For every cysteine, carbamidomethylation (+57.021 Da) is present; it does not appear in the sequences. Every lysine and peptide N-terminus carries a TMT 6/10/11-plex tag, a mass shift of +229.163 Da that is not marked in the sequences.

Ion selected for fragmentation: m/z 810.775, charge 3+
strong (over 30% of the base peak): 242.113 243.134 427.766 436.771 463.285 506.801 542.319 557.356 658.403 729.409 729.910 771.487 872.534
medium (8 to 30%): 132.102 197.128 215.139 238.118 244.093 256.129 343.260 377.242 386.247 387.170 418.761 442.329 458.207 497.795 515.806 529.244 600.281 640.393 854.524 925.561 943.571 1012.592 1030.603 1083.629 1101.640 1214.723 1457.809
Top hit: IVDTLTASALNEPSAMAAALEL
Match confidence: 99%
Modifications: only the fixed ones | Chemical formula: C103[13C]4H181N24[15N]O36S | Share of listed intensity explained: 62% | Protein match: Malonyl CoA-acyl carrier protein transacylase (fabD, Q8X8I7) | Location: 288-309 | Order taken from the database: N11-E12, P13-E21
Fragment ions: y1 = 132.102, b1 = 343.260, b2 = 442.329, b3 = 557.356, b4 = 658.403, b5 = 771.487, b6 = 872.534, b7 = 943.571, b8 = 1030.603, b9 = 1101.640, b10 = 1214.723, b12 = 1457.809, y2-18 = 243.134, b4-18 = 640.393, b6-18 = 854.524, b7-18 = 925.561, b8-18 = 1012.592, b9-18 = 1083.629, internal-TL-18 = 197.128, internal-TL = 215.139, internal-PSA-18 = 238.118, internal-NE = 244.093, internal-PSA = 256.129, internal-PSAM = 387.170, internal-PSAMA = 458.207, internal-PSAMAA = 529.244

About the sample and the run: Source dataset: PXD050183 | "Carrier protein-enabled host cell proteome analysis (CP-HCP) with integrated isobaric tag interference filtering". The origin of the sample is Escherichia coli. Sample conditions: strain: DH5-alpha; material: cell lysate digest; medium: LB broth. Peptides were generated by digestion with trypsin. Spectra from Orbitrap Fusion, fragmentation method HCD.